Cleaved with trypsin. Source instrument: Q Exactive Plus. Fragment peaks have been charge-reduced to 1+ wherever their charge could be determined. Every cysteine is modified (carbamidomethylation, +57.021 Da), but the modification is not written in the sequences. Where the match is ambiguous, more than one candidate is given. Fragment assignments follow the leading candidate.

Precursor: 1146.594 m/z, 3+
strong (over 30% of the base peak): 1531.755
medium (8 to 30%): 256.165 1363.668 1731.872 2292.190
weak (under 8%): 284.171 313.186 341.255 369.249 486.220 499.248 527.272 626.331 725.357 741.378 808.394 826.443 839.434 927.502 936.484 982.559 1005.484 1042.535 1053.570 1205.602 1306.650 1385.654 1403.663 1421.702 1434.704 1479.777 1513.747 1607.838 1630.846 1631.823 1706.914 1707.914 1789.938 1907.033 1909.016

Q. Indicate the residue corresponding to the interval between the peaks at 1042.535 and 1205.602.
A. Delta = 163.067; match: tyrosine (Y) (residue mass 163.063).

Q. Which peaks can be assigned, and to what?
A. 284.171 (y2 +HK); 527.272 (y4 +GW); 626.331 (y5 +V); 927.502 (y8 +TTV); 1042.535 (y9 +D); 1205.602 (y10 +Y); 1306.650 (y11 +T); 1363.668 (y12 +G); 1434.704 (y13 +A); 1531.755 (y14 +P); 1630.846 (y15 +V); 1731.872 (y16 +T); 256.165 (b3 +IAA); 369.249 (b4 +I); 741.378 (b8); 982.559 (b10 +LK); 1479.777 (b15); 1607.838 (b16 +Q); 1706.914 (b17 +V); 1907.033 (b19 +TV); 1513.747 (y14-H2O); 1789.938 (b18-H2O); 341.255 (a4); 313.186 (internal AAIG)

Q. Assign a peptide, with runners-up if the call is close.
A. IAAIGGEELKPQGSQQVTVPAGTYDTTVVGWHK, confident, 99%